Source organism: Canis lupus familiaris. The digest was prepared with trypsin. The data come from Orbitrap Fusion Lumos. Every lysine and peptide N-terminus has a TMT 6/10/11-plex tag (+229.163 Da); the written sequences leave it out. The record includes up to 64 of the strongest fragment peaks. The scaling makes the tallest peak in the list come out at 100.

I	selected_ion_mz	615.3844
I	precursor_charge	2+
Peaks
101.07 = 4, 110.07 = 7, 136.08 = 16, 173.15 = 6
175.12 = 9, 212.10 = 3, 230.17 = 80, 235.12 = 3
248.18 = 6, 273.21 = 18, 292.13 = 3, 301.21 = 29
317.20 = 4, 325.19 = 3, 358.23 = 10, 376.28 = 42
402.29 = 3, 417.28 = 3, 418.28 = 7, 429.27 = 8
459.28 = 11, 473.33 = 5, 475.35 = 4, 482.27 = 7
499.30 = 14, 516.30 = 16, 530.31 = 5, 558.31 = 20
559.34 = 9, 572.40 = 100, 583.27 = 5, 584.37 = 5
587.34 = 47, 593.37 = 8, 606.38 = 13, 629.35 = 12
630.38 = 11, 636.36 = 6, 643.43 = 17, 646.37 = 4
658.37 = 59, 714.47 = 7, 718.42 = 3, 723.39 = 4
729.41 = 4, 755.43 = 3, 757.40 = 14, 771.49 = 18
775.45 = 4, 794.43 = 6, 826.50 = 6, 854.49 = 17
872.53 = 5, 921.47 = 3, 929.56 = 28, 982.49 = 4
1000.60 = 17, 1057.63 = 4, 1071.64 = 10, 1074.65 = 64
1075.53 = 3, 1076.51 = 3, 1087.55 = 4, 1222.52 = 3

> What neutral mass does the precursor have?
The expression (m/z − 1.00728) × 2 evaluates to 1228.754 Da.

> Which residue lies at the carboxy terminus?
K = lysine.

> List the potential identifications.
AGTGAAPVK, probability 0.99

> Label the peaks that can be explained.
m/z 230.17: intact tag
m/z 273.21: a1
m/z 301.21: b1
m/z 358.23: b2
m/z 376.28: y1
m/z 459.28: b3
m/z 475.35: y2
m/z 516.30: b4
m/z 559.34: a5
m/z 572.40: y3
m/z 587.34: b5
m/z 606.38: p-H2O++
m/z 630.38: a6
m/z 643.43: y4
m/z 658.37: b6
m/z 714.47: y5
m/z 755.43: b7
m/z 771.49: y6
m/z 826.50: a8
m/z 854.49: b8
m/z 872.53: y7
m/z 929.56: y8

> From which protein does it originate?
Kinesin family member 13B (KIF13B, A0A8I3PL23), residues 1573 to 1581 (not unique: other genes encoding it, 2).